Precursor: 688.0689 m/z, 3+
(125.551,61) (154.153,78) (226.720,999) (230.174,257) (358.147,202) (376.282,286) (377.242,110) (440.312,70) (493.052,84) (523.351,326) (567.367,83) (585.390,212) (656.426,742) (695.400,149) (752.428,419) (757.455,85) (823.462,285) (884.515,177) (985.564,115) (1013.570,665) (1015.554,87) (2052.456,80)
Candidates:
* [+229.1629]-ILEAPMEIIAGGDFK[+229.1629], probability 0.99
PTMs: a TMT 6/10/11-plex tag on the N-terminus and a TMT 6/10/11-plex tag on K15; Elemental formula: C89[13C]8H158N18[15N]2O26S; Precursor error: +12.7 ppm; Explained intensity: 69%; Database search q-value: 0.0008; Neutral mass: 2061.185 Da
Peak identities:
- b4, 656.43
- b7, 1013.57
- y5, 752.43
- y2, 523.35
- y1, 376.28
- y6, 823.46
- intact tag, 230.17
- b3, 585.39
- internal PME, 358.15
- b6, 884.52
- y4, 695.40
- a7, 985.56

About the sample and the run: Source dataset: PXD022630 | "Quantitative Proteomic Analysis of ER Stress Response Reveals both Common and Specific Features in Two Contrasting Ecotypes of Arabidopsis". Source species: Arabidopsis thaliana. Conditions of this sample: material: whole seedlings. Digested with trypsin. Instrument: Q Exactive (fragmentation by HCD).